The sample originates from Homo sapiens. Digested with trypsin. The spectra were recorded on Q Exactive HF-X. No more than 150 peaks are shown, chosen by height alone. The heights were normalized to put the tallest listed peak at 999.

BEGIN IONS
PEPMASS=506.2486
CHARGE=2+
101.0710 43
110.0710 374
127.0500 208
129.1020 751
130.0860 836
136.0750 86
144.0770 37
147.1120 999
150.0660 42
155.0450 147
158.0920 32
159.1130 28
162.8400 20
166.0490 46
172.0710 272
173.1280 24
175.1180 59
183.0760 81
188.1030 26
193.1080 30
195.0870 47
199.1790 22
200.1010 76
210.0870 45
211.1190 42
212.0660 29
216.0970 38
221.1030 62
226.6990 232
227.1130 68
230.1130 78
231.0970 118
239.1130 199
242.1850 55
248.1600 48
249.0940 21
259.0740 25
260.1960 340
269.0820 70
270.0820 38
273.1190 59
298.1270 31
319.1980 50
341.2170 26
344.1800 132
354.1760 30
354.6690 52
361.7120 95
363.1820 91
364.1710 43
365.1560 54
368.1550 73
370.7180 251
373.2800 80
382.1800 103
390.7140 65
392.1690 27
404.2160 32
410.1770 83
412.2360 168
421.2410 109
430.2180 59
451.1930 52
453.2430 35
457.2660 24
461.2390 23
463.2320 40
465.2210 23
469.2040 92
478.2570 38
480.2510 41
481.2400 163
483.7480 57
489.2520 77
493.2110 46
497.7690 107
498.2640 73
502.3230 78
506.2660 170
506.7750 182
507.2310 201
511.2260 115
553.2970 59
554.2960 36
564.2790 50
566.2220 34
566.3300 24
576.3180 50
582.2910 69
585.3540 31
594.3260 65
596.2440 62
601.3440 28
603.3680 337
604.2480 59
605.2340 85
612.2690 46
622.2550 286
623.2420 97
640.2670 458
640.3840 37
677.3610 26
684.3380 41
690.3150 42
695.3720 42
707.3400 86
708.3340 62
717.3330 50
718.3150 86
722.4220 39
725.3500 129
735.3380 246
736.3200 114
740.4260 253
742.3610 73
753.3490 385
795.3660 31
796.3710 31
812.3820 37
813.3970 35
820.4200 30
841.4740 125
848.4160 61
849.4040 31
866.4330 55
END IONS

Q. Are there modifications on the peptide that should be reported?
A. No, nothing to report.

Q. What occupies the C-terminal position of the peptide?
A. K = lysine.

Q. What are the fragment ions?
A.
147.1120,y1
248.1600,y2
319.1980,y3
553.2970,y5
684.3380,y6
812.3820,y7
200.1010,b2
622.2550,b5
129.1020,y1-H2O
130.0860,y1-NH3
795.3660,y7-NH3
183.0760,b2-NH3
604.2480,b5-H2O
605.2340,b5-NH3
101.0710,imm. Q
136.0750,imm. Y
554.2960,y5 13C
796.3710,y7-NH3 13C

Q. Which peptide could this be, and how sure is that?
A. AQQMYAATK, high, 99%

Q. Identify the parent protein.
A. DNA polymerase subunit gamma-1 (POLG, P54098), residues 982 to 990.

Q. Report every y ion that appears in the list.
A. y1, y2, y3, y5, y6 and y7.

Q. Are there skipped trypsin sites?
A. It has none.

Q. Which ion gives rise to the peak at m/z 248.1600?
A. At m/z 248.1600: y2, corresponding to the last 2 residues (TK), charge 1+.